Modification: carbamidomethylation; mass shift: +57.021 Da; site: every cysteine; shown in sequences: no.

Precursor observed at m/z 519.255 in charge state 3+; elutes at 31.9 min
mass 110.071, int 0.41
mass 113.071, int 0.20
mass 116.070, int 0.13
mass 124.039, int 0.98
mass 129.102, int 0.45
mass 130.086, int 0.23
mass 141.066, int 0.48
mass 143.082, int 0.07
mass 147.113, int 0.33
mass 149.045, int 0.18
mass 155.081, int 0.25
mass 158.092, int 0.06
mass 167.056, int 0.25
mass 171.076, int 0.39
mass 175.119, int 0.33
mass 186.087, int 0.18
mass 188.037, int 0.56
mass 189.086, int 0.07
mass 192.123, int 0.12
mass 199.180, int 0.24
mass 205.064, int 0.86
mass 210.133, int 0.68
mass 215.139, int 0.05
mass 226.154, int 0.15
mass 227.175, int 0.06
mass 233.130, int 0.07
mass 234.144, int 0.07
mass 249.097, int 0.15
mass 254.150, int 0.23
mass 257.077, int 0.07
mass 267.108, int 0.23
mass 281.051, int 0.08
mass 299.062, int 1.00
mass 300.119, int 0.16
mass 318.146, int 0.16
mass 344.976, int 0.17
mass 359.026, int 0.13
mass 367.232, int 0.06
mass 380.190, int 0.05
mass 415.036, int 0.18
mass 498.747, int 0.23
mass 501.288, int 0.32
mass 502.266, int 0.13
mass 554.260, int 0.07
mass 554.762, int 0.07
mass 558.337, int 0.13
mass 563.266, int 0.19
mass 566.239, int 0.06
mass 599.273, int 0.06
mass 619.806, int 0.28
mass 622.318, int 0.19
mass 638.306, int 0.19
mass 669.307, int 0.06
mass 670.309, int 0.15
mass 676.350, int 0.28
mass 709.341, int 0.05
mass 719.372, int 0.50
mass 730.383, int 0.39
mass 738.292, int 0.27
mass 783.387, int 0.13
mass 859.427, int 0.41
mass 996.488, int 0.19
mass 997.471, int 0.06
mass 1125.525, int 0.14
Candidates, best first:
  GM(+15.99)IIEHEGDRPASK (prob. 0.99)
PTMs: oxidation on M2 | Calculated mass: 1554.7460 Da | Intensity explained: 38% | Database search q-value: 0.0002 | Neutral mass: 1554.743 Da | Order taken from the database: G1-M2, G8-D9, R10-A12
Ion assignments: 205.064 (b2), 141.066 (b2-CH4SO), 129.102 (y1-H2O), 859.427 (y8), 110.071 (imm H), 730.383 (y7), 147.113 (y1), 619.806 (y11(2+)), 676.350 (y12(2+)), 130.086 (y1-NH3), 498.747 (y9(2+)), 254.150 (b3-CH4SO), 563.266 (y10(2+)), 996.488 (y9), 318.146 (b3), 1125.525 (y10), 558.337 (y5), 234.144 (y2), 554.762 (y10-H2O(2+) 13C), 554.260 (y10-H2O(2+)), 367.232 (b4-CH4SO), 380.190 (internal IEH)

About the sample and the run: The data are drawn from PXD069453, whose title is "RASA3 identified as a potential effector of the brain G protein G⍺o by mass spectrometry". The analysed material came from Mus musculus. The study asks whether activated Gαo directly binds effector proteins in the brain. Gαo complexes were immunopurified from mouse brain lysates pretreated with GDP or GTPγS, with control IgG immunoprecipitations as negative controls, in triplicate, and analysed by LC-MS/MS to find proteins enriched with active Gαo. Sample conditions: material: whole brain lysate immunoprecipitate; treatment: anti-Gαo IP, GTPγS; dose: 100 µM nucleotide; extract: gel plug in-gel tryptic digest. The digestion used trypsin. MS instrument: Q Exactive Plus | fragmentation: HCD.